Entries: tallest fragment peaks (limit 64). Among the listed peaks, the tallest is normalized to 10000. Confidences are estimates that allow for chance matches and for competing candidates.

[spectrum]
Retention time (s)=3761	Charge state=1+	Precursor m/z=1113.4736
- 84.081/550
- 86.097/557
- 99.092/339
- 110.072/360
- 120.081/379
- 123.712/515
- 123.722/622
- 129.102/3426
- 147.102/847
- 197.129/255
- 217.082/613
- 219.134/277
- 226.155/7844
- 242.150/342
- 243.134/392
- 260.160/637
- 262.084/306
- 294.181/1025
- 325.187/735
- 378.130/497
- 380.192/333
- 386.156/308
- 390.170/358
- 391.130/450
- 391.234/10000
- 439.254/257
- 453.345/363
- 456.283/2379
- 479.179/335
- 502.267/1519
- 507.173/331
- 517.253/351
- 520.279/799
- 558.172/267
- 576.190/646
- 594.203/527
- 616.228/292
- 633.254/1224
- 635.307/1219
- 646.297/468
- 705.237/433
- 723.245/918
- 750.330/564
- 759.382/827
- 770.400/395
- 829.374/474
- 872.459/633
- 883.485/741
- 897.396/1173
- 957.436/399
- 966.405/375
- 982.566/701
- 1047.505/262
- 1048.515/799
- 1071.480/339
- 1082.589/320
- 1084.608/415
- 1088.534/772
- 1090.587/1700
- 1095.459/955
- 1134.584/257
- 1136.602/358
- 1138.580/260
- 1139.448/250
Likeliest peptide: SEFDDEPKF
Posterior probability: 99%
Modifications: none; Formula: C50H68N10O19; Matched intensity: 39%; Protein match: Thyroid hormone receptor-associated protein 3 (THRAP3, Q9Y2W1); Position in protein: 444-452; Organism: Homo sapiens; Measured neutral mass: 1112.466 Da; Order taken from the database: S1-E2, K8-F9
Peak identities: 84.081 imm K-NH3, 120.081 imm F, 217.082 b2, 294.181 y2, 378.130 int. FDD, 391.234 y3, 479.179 b4, 502.267 y4-H2O, 507.173 int. EFDD, 520.279 y4, 576.190 b5-H2O, 594.203 b5, 635.307 y5, 705.237 b6-H2O, 723.245 b6, 750.330 y6, 897.396 y7, 1095.459 p-H2O

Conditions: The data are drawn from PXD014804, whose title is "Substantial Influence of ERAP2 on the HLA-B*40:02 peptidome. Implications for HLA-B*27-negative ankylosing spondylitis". Biological source: Homo sapiens. Conditions of this sample: strain: HMy2.C1R transfected with HLA-B*40:02; material: B lymphoblastoid cells; extract: HLA class I-bound peptides (W6/32 immunoaffinity, acid elution). No protease was used to prepare these peptides. The instrument was Q Exactive, and the fragmentation method was HCD.